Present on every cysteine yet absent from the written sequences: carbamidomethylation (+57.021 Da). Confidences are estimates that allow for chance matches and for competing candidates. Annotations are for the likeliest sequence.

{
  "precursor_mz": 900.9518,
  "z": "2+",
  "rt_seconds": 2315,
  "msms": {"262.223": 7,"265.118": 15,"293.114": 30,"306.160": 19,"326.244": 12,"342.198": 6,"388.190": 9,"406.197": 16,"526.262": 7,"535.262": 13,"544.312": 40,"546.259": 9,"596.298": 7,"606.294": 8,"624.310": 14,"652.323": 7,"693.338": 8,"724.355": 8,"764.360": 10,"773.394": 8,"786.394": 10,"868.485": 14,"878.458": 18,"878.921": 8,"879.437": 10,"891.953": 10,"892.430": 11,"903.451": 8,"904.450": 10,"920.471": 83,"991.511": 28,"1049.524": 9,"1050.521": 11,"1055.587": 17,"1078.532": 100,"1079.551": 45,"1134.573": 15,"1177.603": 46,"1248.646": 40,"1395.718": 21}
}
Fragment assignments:
  306.160 y2 +MR
  724.355 y6
  920.471 y8 +PV
  991.511 y9 +A
  1078.532 y10 +S
  1177.603 y11 +V
  1248.646 y12 +A
  1395.718 y13 +F
  293.114 b2 +EY
  406.197 b3 +L
  624.310 b5 +FA
  1134.573 b11
  903.451 y8-NH3
  388.190 b3-H2O
  535.262 b4-H2O
  606.294 b5-H2O
  265.118 a2
  891.953 precursor-H2O²⁺
  892.430 precursor-NH3²⁺
Peptide: EYLFAVSAPVGFVDMR
How sure: 99%
Monoisotopic mass: 1799.8916 Da | Bond coverage: 10 of 15 | Protein: Prepilin-type N-terminal cleavage/methylation domain protein (MXAN_1369, Q1DCJ7) | Position in protein: 217-232 | Organism: Myxococcus xanthus | Precursor neutral mass: 1799.889 Da

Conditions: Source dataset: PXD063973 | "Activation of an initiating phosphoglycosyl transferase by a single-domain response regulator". The biological source of the sample is Myxococcus xanthus DK 1622. Sample details: strain: DK1622 background; material: cells. Proteins were digested with trypsin. Instrument: Orbitrap Exploris 480 (fragmentation by HCD).